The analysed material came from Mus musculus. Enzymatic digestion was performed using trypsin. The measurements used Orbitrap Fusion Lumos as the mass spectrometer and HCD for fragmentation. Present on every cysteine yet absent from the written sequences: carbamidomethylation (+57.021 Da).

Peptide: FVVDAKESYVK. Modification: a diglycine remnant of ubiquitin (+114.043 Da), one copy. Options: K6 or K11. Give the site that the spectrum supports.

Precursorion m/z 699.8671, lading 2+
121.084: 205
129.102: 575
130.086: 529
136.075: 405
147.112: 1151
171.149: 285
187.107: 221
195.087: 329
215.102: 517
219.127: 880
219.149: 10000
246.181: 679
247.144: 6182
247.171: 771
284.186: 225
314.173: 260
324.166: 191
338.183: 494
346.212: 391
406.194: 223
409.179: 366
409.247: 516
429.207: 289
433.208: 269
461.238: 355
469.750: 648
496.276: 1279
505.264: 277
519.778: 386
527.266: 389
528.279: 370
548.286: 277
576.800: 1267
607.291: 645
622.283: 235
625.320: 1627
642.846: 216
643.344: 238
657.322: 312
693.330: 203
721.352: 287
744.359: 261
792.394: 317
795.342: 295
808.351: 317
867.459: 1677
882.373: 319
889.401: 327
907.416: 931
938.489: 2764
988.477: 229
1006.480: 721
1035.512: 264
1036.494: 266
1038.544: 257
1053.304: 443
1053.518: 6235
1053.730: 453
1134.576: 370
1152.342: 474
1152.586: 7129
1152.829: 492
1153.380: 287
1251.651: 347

Answer: K6 (FVVDAK[+114.0429]ESYVK). Supporting ion data: y1 at 147.112, y4 at 496.276 and y5 at 625.320. Fit: K6, not K11.

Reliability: 99%
Marked peaks:
a2 219.149
y9 1152.586
y8 1053.518
b2 247.144
y7 938.489
y6 867.459
y5 625.320
y4 496.276
y9^2 576.800
y1 147.112
y2 246.181
y7^2 469.750
y1-H2O 129.102
y1-NH3 130.086
internal VD 215.102
y3 409.247
Imm-Y 136.075
b3 346.212
y8^2 527.266
internal VDAK[+114.0429] 528.279
y9-H2O 1134.576
b4 461.238
y10 1251.651
internal DAK[+114.0429] 429.207
y8-NH3 1036.494
y8-H2O 1035.512
internal VVD 314.173
internal K[+114.0429]ESY 622.283
internal VD-CO 187.107